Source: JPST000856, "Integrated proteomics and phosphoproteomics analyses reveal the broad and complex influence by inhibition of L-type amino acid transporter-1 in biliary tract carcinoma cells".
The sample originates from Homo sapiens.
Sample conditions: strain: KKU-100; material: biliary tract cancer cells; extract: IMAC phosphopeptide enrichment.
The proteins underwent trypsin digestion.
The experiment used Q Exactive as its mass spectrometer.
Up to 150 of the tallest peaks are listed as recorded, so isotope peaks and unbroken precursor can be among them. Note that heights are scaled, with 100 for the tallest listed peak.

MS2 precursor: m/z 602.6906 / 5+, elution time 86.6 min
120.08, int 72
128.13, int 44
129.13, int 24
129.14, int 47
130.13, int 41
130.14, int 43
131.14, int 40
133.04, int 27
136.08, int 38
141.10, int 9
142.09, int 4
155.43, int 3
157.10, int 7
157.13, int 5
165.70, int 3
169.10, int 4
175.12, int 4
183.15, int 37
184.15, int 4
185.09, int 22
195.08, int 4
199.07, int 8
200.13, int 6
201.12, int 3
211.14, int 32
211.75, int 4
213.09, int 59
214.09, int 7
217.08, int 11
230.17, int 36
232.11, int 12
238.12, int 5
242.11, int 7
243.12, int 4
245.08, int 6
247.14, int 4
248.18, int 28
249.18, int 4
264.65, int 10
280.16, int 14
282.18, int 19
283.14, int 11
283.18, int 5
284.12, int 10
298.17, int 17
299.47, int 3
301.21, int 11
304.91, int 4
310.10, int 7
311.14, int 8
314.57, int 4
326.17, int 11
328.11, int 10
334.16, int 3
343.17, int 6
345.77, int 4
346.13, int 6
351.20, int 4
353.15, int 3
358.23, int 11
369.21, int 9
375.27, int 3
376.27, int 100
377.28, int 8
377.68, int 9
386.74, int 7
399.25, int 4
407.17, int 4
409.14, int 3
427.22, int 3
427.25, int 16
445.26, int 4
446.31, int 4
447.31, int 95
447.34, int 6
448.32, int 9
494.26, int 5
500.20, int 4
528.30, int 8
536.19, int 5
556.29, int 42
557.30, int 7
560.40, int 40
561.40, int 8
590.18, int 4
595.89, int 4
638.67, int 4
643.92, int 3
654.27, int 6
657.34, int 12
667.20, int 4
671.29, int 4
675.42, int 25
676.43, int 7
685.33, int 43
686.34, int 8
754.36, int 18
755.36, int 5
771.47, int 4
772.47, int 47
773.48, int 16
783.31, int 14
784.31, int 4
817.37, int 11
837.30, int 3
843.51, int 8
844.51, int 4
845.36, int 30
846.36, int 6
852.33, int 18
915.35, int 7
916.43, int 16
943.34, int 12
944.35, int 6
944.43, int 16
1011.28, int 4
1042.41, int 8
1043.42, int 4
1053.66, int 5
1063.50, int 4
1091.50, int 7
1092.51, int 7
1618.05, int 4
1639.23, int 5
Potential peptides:
  [TMT6plex]-AGS[Phospho]EEC[Carbamidomethyl]VFYTDETASPLAPDLAK[TMT6plex], 99%
Modified residues: a TMT 6/10/11-plex tag on the N-terminus, phosphorylation on S3, carbamidomethylation on C6 and a TMT 6/10/11-plex tag on K23; Calculated monoisotopic mass: 3008.4132 Da; Error: +1.1 ppm; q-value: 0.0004; Neutral mass: 3008.417 Da; Order not shown by the fragments: S3-E4, F8-L17
Annotation: 120.08 immonium F; 128.13 tag reporter; 129.13 tag reporter; 129.14 tag reporter; 130.13 tag reporter; 130.14 tag reporter; 131.14 tag reporter; 133.04 immonium C(cam); 136.08 immonium Y; 141.10 internal AP-CO; 157.10 internal SP-CO; 169.10 internal AP; 183.15 internal PL-CO; 184.15 internal PL-CO iso1; 185.09 internal SP; 199.07 internal TD-H2O; 211.14 internal PL; 213.09 internal PD; 214.09 internal PD iso1; 217.08 internal TD; 230.17 tag ion; 245.08 internal DE; 247.14 internal VF; 280.16 internal SPL-H2O; 282.18 internal PLA; 283.14 internal FY-CO; 283.18 internal PLA iso1; 284.12 internal APD; 298.17 internal SPL; 301.21 b1; 311.14 internal FY; 326.17 internal PDL; 328.11 internal TDE-H2O; 346.13 internal TDE; 358.23 b2; 369.21 internal ASPL; 376.27 y1; 377.28 y1 iso1; 386.74 y5++; 407.17 internal C[Carbamidomethyl]VF; 427.25 b3-H3PO4; 447.31 y2; 448.32 y2 iso1; 494.26 internal PLAPD; 556.29 b4-H3PO4; 557.30 b4-H3PO4 iso1; 560.40 y3; 561.40 y3 iso1; 654.27 b4; 675.42 y4; 676.43 y4 iso1; 685.33 b5-H3PO4; 686.34 b5-H3PO4 iso1; 772.47 y5; 773.48 y5 iso1; 783.31 b5; 784.31 b5 iso1; 843.51 y6; 844.51 y6 iso1; 845.36 b6-H3PO4; 846.36 b6-H3PO4 iso1; 943.34 b6; 944.35 b6 iso1; 944.43 b7-H3PO4; 1042.41 b7; 1043.42 b7 iso1; 1091.50 b8-H3PO4